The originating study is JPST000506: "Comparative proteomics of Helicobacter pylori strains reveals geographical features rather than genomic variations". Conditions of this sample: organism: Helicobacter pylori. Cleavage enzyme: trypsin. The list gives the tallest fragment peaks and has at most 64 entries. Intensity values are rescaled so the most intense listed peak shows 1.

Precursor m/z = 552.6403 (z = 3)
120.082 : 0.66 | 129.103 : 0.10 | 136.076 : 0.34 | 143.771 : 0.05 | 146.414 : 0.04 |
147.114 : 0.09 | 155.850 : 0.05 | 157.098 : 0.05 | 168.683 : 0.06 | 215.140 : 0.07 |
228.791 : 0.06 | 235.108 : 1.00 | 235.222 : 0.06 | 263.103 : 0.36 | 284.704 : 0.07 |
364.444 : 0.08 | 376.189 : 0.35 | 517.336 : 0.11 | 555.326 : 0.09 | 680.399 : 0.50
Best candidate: DFILPSFGVYASLVK [probable, 90%]
Modifications: none
Monoisotopic mass: 1654.8970 Da
Share of listed intensity explained: 87%
Bonds covered: 5 of 14
Neutral mass: 1654.899 Da
Residues the ladder does not order: D1-F2, L4-V9, A11-V14
Peak labels:
immonium F	120.082
y1-H2O	129.103
immonium Y	136.076
y1	147.114
internal GV	157.098
y4-NH3++	215.140
a2	235.108
b2	263.103
b3	376.189
y5	517.336
y6	680.399